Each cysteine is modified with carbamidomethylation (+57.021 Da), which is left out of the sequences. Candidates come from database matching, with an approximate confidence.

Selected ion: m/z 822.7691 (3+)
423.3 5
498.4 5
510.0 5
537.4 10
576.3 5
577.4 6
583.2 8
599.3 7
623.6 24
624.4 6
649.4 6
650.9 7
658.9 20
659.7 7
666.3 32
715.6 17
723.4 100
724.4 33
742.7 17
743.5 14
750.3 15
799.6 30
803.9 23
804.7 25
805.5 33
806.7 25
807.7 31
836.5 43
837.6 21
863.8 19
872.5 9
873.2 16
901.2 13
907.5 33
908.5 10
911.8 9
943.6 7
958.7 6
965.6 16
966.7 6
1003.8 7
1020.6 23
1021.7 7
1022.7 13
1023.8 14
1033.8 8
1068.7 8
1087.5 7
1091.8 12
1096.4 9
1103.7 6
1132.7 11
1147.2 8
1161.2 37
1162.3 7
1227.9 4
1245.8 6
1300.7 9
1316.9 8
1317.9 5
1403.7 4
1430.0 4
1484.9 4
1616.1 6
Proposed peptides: {"SVKPPIFSSFGDIALAIGENFEK": "high, 99%"}
Chemical formula: C115H176N26O34
Theoretical neutral mass: 2465.2842 Da
Error: +0.5 ppm
Share of listed intensity explained: 44%
Backbone bonds with an ion: 10 of 22
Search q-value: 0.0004
Peak annotations: y3 (423.3) | y4 (537.4) | y5-NH3 (649.4) | y5 (666.3) | y6 (723.4) | y6 isotope (724.4) | y7 (836.5) | y7 isotope (837.6) | b17-H2O(2+) (863.8) | b17(2+) (872.5) | b18(2+) (901.2) | y8 (907.5) | y8 isotope (908.5) | b9 (943.6) | b19(2+) (965.6) | y9 (1020.6) | y9 isotope (1021.7) | b20(2+) (1022.7) | y10 (1091.8) | b21(2+) (1096.4)

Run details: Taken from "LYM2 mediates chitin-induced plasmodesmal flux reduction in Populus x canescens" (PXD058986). Sample: Populus tremula x Populus alba. Sample details: strain: INRA 717-1B4; material: leaf; extract: chitin bead affinity pull-down, SDS-PAGE gel slice in-gel tryptic digest. Protein cleavage by trypsin. The mass spectrometer was LTQ Orbitrap Velos. Expect fragment mass errors of up to 0.5 m/z.